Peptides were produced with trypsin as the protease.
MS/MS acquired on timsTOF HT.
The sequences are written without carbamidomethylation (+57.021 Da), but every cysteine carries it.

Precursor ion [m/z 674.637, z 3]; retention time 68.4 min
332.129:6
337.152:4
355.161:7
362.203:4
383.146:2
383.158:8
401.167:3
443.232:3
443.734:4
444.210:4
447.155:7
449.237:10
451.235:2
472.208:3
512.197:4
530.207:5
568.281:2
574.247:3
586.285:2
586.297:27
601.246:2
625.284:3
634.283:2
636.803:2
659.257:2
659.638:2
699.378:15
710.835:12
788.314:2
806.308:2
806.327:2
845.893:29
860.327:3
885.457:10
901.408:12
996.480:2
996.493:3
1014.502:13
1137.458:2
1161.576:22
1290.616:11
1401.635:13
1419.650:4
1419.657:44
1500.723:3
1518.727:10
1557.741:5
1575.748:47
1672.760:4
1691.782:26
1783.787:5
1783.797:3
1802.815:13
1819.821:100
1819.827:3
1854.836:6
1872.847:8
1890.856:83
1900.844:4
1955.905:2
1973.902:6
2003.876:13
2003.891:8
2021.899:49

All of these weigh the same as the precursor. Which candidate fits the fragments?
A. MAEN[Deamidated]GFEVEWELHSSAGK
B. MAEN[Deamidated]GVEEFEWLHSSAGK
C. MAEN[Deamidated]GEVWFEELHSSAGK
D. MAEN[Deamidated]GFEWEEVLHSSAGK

Pick B, MAEN[Deamidated]GVEEFEWLHSSAGK. The counts of b and y ions that match are 12 for A, 17 for B, 12 for C and 11 for D.

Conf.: almost certain
Interpreted peaks: y16 (1819.82), y17 (1890.86), precursor (2021.90), y14 (1575.75), y12 (1419.66), y15(2+) (845.89), y6 (586.30), y10 (1161.58), y7 (699.38), y9 (1014.50), y12-H2O (1401.64), y16-H2O(2+) (901.41), y11 (1290.62), y13 (1518.73), y5 (449.24), y8 (885.46), y17-H2O (1872.85), b4 (447.16), b3 (332.13), y14-H2O (1557.74), y4 (362.20), y15-H2O (1672.76), y9-H2O (996.49), y8(2+) (443.23), y13-H2O (1500.72), internal EN[Deamidated]GV (401.17), y6-H2O (568.28), y11-H2O(2+) (636.80)